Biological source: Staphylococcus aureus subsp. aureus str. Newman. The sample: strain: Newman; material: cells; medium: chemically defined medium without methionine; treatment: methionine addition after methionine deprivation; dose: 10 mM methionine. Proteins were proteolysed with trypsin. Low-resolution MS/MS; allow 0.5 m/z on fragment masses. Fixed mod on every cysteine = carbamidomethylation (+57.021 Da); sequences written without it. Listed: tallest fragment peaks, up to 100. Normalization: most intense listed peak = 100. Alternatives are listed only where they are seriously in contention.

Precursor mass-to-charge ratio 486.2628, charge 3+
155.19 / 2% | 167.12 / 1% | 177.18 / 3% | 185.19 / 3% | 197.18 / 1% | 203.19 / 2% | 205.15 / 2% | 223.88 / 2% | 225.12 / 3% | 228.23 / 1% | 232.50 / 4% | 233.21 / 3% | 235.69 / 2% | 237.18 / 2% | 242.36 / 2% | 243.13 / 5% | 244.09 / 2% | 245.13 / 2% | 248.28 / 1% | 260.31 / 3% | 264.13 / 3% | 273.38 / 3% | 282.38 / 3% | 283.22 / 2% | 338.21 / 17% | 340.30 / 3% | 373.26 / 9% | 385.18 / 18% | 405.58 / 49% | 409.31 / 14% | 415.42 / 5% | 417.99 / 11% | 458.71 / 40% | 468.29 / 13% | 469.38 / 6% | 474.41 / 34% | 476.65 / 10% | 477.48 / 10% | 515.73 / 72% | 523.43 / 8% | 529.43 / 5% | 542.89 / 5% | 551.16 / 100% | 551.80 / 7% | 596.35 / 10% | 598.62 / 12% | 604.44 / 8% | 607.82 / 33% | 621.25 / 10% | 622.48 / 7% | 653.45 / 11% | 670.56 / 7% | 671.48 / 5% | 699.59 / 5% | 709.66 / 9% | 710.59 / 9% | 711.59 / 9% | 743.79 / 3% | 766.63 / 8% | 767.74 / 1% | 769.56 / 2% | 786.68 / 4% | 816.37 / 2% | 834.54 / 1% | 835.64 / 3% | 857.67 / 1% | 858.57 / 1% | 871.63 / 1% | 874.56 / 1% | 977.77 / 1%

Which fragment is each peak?
225.12,b2-H2O
243.13,b2
338.21,b3-H2O
373.26,b7^2
385.18,y6^2
405.58,y10^3
409.31,b4-H2O
458.71,y7^2
468.29,y3
515.73,y8^2
523.43,b5-H2O
551.16,y9^2
607.82,y10^2

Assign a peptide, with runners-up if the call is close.
ELLANFGM[Oxidation]PFR[Label:13C(6)15N(4)]K[Label:13C(6)15N(2)]
Match confidence: very strong

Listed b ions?
b2 and b7.

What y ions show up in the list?
y3, y6, y7, y8, y9 and y10.